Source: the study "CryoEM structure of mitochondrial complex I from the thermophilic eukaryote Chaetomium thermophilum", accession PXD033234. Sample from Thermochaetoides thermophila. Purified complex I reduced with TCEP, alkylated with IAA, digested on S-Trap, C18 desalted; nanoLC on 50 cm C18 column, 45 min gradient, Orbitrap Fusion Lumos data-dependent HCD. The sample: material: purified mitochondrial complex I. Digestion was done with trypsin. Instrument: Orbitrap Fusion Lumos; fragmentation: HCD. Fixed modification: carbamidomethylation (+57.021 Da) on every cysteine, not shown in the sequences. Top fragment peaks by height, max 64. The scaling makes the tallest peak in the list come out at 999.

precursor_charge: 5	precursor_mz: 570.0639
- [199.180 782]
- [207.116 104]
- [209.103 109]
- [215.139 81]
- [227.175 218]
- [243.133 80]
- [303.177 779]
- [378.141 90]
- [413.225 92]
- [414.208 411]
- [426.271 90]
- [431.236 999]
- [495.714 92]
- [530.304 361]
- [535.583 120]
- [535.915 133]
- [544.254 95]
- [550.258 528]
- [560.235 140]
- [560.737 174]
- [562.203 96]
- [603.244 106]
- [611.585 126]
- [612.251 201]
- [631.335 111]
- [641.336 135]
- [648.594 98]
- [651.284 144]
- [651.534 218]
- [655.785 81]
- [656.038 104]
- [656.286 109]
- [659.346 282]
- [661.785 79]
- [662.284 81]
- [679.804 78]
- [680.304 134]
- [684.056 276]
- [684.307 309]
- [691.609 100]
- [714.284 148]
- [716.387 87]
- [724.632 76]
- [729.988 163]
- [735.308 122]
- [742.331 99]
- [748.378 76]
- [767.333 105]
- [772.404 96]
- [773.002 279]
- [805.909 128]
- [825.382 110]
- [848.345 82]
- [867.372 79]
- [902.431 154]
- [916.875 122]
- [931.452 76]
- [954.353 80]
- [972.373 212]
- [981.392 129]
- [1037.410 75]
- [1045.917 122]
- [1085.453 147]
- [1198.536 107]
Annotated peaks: 303.177 -> y3, 431.236 -> y4, 530.304 -> y5, 659.346 -> y6, 902.431 -> y9, 612.251 -> y12^2, 661.785 -> y13^2, 550.258 -> y16^3, 680.304 -> y19^3, 742.331 -> y21^3, 227.175 -> b2, 1198.536 -> b10, 729.988 -> b20^3, 773.002 -> b21^3, 413.225 -> y4-18, 414.208 -> y4-17, 641.336 -> y6-18, 603.244 -> y12-18^2, 199.180 -> a2, 209.103 -> int(HA), 215.139 -> int(LE-28), 243.133 -> int(LE), 426.271 -> int(PTKV), 662.284 -> y13^2 M+1
Proposed sequence: LLEEHADQFDPTKVGPEGGEEVQGAR plus a calcium ion in place of two protons (+37.947 Da), site not determined 40%; or none of these 60%
Neutral mass: 2845.283 Da